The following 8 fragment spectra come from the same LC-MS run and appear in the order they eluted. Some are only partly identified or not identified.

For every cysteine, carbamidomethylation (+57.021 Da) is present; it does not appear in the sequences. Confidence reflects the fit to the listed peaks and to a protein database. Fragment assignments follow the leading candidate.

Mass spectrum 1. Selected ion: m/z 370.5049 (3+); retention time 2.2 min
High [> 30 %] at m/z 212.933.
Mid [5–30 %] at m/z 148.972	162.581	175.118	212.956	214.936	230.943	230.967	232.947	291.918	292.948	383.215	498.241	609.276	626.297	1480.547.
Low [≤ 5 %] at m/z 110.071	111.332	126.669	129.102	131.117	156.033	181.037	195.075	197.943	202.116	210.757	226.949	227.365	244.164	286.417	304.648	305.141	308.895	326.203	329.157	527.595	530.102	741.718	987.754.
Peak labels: none made
Candidate sequences: no confident match
Measured neutral mass: 1108.493 Da

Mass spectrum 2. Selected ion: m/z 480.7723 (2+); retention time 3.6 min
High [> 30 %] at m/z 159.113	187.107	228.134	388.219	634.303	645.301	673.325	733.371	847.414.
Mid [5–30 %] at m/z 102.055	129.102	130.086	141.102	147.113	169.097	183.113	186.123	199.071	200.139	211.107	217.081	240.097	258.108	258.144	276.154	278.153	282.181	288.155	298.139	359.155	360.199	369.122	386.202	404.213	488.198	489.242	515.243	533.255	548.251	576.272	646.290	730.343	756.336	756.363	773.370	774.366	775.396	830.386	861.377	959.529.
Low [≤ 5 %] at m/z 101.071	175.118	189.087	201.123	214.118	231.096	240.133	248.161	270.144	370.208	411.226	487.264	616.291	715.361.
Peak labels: none made
Candidate sequences: none found
Measured neutral mass: 959.530 Da

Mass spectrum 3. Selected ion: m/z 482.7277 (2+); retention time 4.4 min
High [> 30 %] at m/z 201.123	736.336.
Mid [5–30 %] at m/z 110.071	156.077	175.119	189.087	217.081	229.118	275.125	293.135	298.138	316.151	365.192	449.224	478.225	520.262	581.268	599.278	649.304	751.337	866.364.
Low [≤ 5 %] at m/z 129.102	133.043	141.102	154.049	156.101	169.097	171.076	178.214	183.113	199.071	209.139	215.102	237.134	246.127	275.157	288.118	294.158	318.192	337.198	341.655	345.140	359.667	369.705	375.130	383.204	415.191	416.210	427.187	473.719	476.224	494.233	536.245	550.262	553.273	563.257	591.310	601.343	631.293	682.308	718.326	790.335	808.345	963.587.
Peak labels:
- 156.077: y1 +H
- 293.135: y2 +H
- 449.224: y4 +GV
- 520.262: y5 +A
- 649.304: y6 +E
- 736.336: y7 +S
- 229.118: b2 +DL
- 316.151: b3 +S
- 275.125: y2-H2O
- 631.293: y6-H2O
- 718.326: y7-H2O
- 359.667: y7-H2O^2+
- 416.210: y8-H2O^2+
- 298.138: b3-H2O
- 201.123: a2
- 473.719: precursor-H2O^2+
- 189.087: int. SE-CO
- 199.071: int. SE-H2O
- 209.139: int. VH-CO
- 217.081: int. SE
- 237.134: int. VH
- 288.118: int. SEA
- 345.140: int. SEAG
- 365.192: int. AGVH
- 110.071: Imm-H
Candidate sequences:
1. DLSEAGVHH (95%)
Precursor mass error: -0.2 ppm; Share of listed intensity explained: 75%; Measured neutral mass: 963.441 Da

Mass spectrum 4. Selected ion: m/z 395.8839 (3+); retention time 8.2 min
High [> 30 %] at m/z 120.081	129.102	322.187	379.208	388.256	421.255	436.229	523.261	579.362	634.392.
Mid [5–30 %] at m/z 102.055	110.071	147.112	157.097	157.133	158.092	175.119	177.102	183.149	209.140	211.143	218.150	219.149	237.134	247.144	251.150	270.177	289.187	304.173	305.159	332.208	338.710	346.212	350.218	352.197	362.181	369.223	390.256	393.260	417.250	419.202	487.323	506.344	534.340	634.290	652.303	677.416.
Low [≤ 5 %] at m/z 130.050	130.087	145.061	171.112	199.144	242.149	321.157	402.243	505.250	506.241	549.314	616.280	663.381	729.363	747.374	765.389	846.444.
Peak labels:
- 175.119: y1 +R
- 322.187: y2 +F
- 421.255: y3 +V
- 534.340: y4 +L
- 436.229: b4
- 652.303: b6 +ES
- 765.389: b7 +L
- 158.092: y1-NH3
- 305.159: y2-NH3
- 419.202: b4-NH3
- 634.290: b6-H2O
- 747.374: b7-H2O
- 846.444: b8-H2O
- 102.055: Imm-E
- 120.081: Imm-F
Candidate sequences:
1. (-17.03)-QRPAESLVFR (50%)
2. (-17.03)-QRPAELSVFR (10%)
3. something else (40%)
Measured neutral mass: 1184.630 Da

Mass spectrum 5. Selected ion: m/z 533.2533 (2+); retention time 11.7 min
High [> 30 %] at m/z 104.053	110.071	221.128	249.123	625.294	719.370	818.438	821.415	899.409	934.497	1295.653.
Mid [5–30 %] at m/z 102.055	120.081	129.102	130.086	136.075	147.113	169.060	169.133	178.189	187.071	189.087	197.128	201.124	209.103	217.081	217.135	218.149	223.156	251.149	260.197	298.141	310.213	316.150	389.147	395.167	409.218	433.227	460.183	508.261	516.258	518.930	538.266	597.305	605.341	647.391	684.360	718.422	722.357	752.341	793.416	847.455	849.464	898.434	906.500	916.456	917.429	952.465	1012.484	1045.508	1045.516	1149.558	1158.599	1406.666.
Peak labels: none made
Candidate sequences: none found
Measured neutral mass: 1064.492 Da

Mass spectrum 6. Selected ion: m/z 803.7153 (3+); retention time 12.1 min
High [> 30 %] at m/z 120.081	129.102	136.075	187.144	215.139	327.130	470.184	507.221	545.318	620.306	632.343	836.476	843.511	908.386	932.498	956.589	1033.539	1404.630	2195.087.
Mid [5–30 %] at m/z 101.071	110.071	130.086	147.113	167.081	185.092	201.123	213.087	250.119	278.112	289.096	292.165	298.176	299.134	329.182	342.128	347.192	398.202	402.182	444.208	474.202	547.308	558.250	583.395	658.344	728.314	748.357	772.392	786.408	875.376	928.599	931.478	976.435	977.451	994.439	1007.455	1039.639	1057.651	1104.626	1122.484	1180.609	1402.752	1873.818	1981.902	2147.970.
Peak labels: none made
Candidate sequences: none found
Measured neutral mass: 2408.124 Da

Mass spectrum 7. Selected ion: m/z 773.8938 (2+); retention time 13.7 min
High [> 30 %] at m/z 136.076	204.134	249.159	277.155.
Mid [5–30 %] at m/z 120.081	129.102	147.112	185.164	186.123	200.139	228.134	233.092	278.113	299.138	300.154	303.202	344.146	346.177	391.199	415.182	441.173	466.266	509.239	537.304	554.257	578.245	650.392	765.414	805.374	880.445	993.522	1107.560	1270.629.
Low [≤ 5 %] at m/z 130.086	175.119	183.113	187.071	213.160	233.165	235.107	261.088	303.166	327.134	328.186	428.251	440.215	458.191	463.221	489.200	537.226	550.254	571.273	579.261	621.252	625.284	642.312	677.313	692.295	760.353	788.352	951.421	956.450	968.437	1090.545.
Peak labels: none made
Candidate sequences: no reliable match
Measured neutral mass: 1545.773 Da

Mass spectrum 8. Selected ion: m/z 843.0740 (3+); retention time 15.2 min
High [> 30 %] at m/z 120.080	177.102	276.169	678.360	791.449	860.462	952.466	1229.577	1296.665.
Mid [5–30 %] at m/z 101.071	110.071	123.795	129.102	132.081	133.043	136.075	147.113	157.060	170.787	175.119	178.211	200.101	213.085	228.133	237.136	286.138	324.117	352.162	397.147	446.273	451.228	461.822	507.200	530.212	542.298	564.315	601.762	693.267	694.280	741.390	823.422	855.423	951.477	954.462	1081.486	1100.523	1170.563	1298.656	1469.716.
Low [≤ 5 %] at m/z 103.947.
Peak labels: none made
Candidate sequences: unidentified
Measured neutral mass: 2526.200 Da

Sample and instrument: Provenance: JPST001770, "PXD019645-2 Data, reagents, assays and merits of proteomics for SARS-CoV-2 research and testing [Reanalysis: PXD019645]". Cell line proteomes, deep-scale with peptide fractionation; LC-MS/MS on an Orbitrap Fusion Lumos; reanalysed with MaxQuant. enzyme=trypsin. Instrument | Orbitrap Fusion Lumos.